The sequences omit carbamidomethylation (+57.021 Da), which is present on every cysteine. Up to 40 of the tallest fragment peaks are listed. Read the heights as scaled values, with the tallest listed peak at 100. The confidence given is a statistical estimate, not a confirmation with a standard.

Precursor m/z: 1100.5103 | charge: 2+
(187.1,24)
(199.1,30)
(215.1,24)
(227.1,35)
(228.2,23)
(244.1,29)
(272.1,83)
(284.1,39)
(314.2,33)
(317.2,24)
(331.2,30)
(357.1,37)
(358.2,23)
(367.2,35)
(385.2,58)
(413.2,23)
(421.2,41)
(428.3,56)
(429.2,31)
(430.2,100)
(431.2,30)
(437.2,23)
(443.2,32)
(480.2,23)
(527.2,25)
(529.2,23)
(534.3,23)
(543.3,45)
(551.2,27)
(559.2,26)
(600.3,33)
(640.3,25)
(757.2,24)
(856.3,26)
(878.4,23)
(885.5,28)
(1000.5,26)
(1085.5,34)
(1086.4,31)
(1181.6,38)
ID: WGNFFNSEAFGSPTDLPWK
Confidence in the match: probable, 90%
Also possible: -
Mods: none
Calculated mass: 2199.0062 Da
Matched intensity: 23%
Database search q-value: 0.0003
Protein match: Phosphatidylglycerol--prolipoprotein diacylglyceryl transferase (lgt, Q115J1)
Protein positions: 147-165
Neutral mass: 2199.006 Da
Order not fixed by the main ion series: W1-G2, N3-F10, G11-S12, P13-D15, P17-K19
Ions assigned: 430.2: y3, 543.3: y4, 431.2: y3 iso1, 244.1: b2, 1000.5: y9, 856.3: y7, 640.3: y5-18, 413.2: y3-17

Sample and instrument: Material from Trichodesmium erythraeum IMS101 was analysed. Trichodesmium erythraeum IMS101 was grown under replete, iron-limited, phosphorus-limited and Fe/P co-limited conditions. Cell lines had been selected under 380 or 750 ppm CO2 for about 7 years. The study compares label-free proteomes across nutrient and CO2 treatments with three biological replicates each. Recorded for this sample: strain: IMS101. The proteins underwent trypsin digestion. Acquisition was done on Orbitrap Fusion. Fragment masses are of low resolution, good to about 0.5 m/z.